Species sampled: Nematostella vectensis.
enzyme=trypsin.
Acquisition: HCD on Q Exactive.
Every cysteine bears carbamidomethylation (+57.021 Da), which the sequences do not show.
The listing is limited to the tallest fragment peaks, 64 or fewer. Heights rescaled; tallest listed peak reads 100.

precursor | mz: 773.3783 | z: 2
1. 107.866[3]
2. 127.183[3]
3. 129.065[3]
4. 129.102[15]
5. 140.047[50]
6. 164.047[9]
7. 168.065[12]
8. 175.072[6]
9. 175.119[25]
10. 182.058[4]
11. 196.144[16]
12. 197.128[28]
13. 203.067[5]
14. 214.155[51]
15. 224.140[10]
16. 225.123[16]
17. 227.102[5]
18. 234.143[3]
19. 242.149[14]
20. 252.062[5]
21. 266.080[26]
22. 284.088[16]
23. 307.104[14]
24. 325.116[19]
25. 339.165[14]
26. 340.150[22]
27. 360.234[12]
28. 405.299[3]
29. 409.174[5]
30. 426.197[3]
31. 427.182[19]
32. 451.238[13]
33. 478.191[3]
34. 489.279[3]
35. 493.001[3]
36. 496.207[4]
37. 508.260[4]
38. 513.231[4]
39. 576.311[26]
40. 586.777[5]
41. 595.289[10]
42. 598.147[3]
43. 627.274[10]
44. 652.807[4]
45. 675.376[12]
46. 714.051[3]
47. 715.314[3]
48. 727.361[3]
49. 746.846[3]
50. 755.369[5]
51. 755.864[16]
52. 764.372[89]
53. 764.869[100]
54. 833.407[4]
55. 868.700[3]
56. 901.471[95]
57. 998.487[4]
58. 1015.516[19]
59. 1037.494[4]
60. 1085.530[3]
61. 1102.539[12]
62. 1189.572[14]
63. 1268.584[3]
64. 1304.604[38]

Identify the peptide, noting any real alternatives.
QIDSSNPEVSEGKR [99%]

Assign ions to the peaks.
int SS: 175.072
y1: 175.119
int DS: 203.067
a2: 214.155
b2-H2O: 224.140
b2-NH3: 225.123
int PE: 227.102
b2: 242.149
b3-H2O: 339.165
b3-NH3: 340.150
y3: 360.234
b4-H2O: 426.197
b4-NH3: 427.182
y8²⁺: 451.238
y4: 489.279
y9²⁺: 508.260
b5-H2O: 513.231
y5: 576.311
y11-NH3²⁺: 586.777
y11²⁺: 595.289
b6-H2O: 627.274
y12²⁺: 652.807
y6: 675.376
precursor-H2O²⁺: 764.372
precursor-NH3²⁺: 764.869
y8: 901.471
y9-NH3: 998.487
y9: 1015.516
y10-NH3: 1085.530
y10: 1102.539
y11: 1189.572
y12: 1304.604

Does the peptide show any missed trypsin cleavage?
Yes; the enzyme missed 1, after K13.

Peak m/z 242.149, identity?
That's b2 at m/z 242.149, in other words the first 2 residues (QI), charge 1+.

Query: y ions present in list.
y1, y3, y4, y5, y6, y8, y9, y10, y11 and y12.

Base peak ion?
m/z 764.869 = precursor-NH3²⁺; the whole peptide after loss of ammonia.